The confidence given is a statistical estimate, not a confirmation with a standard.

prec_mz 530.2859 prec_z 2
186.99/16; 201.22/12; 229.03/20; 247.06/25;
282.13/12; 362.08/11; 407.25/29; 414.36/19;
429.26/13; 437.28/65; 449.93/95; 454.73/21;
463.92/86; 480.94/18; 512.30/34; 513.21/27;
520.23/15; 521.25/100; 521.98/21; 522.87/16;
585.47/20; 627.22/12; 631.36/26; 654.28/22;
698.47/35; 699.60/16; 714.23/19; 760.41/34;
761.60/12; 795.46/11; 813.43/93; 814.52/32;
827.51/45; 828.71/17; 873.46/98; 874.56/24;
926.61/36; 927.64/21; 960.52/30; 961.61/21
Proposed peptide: VSLERLDLD
Match confidence: 99%
Mods: none | Elemental formula: C45H78N12O17 | Calculated mass: 1058.5608 Da | Precursor mass error: -3.3 ppm | Intensity explained: 69% | Cleavages seen: 8 of 8 | Source protein: Transcription intermediary factor 1-beta (TRIM28, Q13263) | Residues: 488-496 | Neutral mass: 1058.557 Da | Specificity: one end was not made by the enzyme
Explained peaks:
* 186.99 = b2
* 247.06 = y2
* 282.13 = b3-H2O
* 362.08 = y3
* 407.25 = b7^2
* 429.26 = b4
* 437.28 = y7^2
* 463.92 = b8^2
* 480.94 = y8^2
* 521.25 = prec-H2O^2
* 585.47 = b5
* 631.36 = y5
* 698.47 = b6
* 699.60 = b6 13C
* 760.41 = y6
* 761.60 = y6 13C
* 795.46 = b7-H2O
* 813.43 = b7
* 814.52 = b7 13C
* 873.46 = y7
* 874.56 = y7 13C
* 926.61 = b8
* 927.64 = b8 13C
* 960.52 = y8
* 961.61 = y8 13C

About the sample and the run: Derived from Homo sapiens. Proteolysis was carried out with trypsin. Instrument: LTQ Orbitrap Velos; fragmentation: CID. The fragment scans are low resolution (about ±0.5 m/z).